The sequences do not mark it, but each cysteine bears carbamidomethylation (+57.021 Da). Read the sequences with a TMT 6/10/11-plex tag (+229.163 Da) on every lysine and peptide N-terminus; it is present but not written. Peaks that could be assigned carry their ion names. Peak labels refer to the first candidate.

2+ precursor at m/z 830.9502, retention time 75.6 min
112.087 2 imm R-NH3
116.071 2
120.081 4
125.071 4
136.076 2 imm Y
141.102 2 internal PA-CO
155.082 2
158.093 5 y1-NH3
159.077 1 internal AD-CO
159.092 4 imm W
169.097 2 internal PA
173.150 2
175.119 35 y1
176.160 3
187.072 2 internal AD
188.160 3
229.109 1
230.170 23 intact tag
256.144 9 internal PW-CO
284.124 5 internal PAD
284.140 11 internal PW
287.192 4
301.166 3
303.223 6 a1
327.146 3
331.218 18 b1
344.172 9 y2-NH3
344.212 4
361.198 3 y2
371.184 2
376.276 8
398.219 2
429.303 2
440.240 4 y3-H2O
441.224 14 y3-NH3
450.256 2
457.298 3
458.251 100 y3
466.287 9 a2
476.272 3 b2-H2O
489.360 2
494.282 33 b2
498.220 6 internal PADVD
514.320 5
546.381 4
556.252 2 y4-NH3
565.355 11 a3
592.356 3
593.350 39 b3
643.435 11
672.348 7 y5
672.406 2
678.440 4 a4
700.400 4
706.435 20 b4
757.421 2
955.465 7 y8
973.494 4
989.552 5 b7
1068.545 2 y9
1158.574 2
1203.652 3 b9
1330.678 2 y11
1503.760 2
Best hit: TYVLPADVDPWR
Assignment confidence: very strong
Modifications: only the fixed ones | Precursor mass error: +2.1 ppm | Explained intensity: 81% | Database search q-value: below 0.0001 | Protein match: Heat shock protein beta-2 (Hspb2, Q99PR8) | Precursor neutral mass: 1659.886 Da | Order not shown by the fragments: P5-D7, V8-D9
Another precursor seems to contribute: NIGWGTDQGIGGFGEEPGIK/3 at m/z 830.78, with 376.276 y1 | 457.298 b2 | 489.360 y2 | 514.320 b3 | 546.381 y3 | 643.435 y4 | 700.400 b4 | 757.421 b5 | 973.494 b7 | 1158.574 b9

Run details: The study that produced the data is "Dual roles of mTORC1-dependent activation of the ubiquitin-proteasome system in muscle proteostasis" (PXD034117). The sample is from Mus musculus. Conditions of this sample: material: skeletal muscle. Digest: trypsin. The experiment used Q Exactive HF as its mass spectrometer.